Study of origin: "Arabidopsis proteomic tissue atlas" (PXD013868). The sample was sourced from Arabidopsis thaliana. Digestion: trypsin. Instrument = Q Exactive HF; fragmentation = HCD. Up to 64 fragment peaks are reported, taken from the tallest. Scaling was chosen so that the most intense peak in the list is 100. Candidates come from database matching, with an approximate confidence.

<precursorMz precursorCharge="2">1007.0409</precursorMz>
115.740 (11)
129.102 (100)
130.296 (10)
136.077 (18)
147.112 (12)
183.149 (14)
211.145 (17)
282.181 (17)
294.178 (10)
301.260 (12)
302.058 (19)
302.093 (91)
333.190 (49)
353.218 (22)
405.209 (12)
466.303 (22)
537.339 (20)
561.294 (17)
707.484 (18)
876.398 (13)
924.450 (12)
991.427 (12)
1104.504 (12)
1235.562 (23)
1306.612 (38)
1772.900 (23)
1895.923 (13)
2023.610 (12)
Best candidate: IKPLAALAMIDEGELDWK
How sure: 0.90
Modified residues: none
Precursor mass error: +1.0 ppm
Bonds covered: 8 of 17
Neutral mass: 2012.067 Da
Stretches of unproven order: I1-L7, E12-E14, L15-D16
Peak identities:
ion	m/z
y1-H2O	129.10
y2	333.19
y11	1306.61
y10	1235.56
int. PLAA	353.22
int. PLAAL	466.30
int. PLAALA	537.34
b7	707.48
y4	561.29
int. PLA	282.18
y7	876.40
y1	147.11
y9	1104.50
y8	991.43